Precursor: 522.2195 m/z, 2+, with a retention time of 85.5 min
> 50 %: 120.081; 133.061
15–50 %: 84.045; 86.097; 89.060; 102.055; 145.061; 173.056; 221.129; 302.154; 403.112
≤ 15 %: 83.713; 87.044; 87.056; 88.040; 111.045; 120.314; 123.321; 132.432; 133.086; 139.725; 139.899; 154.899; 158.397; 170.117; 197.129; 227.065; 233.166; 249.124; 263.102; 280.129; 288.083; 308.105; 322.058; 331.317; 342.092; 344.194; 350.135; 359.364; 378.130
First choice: (+43.01)-EDDFITFN - highly likely
Mods: carbamylation on the N-terminus
Elemental formula: C46H62N10O18
Precursor error: +0.1 ppm
Share of listed intensity explained: 78%
Cleavages seen: 5 of 7
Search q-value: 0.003
Order not shown by the fragments: F4-T6
Peak assignments: [(120.08, "Imm-F"), (133.06, "y1"), (102.06, "Imm-E"), (173.06, "b1"), (145.06, "a1"), (221.13, "int TF-CO"), (403.11, "b3"), (86.10, "Imm-L/I"), (84.05, "Imm-E-H2O"), (87.06, "Imm-N"), (249.12, "int TF"), (263.10, "y2-NH3"), (288.08, "b2"), (378.13, "int DDF"), (280.13, "y2"), (88.04, "Imm-D")]

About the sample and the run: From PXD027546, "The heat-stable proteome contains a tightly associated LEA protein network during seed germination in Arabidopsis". Derived from Arabidopsis thaliana. Sample conditions: strain: Col-0; genotype: wild type; extract: heat-stable protein fraction. Proteins were digested with trypsin. MS2 spectra: HCD, acquired on Q Exactive HF.